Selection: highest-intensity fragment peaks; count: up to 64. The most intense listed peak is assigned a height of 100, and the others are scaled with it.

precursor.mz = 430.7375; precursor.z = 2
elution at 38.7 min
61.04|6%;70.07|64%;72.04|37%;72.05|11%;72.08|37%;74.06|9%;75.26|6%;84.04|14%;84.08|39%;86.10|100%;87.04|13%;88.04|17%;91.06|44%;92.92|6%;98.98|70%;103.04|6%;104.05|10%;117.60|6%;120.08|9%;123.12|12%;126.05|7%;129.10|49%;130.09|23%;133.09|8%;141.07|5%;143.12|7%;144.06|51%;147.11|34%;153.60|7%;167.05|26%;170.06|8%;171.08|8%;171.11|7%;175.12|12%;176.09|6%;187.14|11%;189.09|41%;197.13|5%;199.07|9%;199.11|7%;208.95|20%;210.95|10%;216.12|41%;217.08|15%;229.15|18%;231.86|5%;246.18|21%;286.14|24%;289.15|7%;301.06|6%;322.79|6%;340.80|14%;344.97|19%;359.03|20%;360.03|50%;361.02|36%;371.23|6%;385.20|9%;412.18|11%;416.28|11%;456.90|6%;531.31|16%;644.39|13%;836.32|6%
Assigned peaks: 72.08 = Imm-V | 74.06 = Imm-T | 84.08 = Imm-K-NH3 | 86.10 = Imm-L/I | 88.04 = a1 | 129.10 = y1-H2O | 130.09 = y1-NH3 | 147.11 = y1 | 189.09 = a2 | 199.07 = b2-H2O | 217.08 = b2 | 229.15 = y2-NH3 | 246.18 = y2 | 286.14 = int LDG | 385.20 = int DGIV | 416.28 = y4 | 531.31 = y5 | 644.39 = y6
Proposed sequence: DTLDGIVK, 99%
Modifications: none; Chemical formula: C37H65N9O14; Theoretical neutral mass: 859.4651 Da; Error: -5.4 ppm; Cleavages seen: 5 of 7; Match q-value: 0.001; Protein's organism: Nitrospira moscoviensis; Precursor neutral mass: 859.460 Da

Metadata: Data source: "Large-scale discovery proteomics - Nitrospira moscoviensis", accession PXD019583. The sample comes from Nitrospira moscoviensis. The sample: run type: fraction series; strain: M-1; genome: NZ_CP011801.1; material: cells; medium: NOB mineral salts medium with nitrite; setting: membrane bioreactor, steady state; extract: soluble protein fraction, high pH reversed-phase fractionated; fraction: high pH fraction 2. The protein sample was treated with trypsin for digestion. MS instrument: Q Exactive.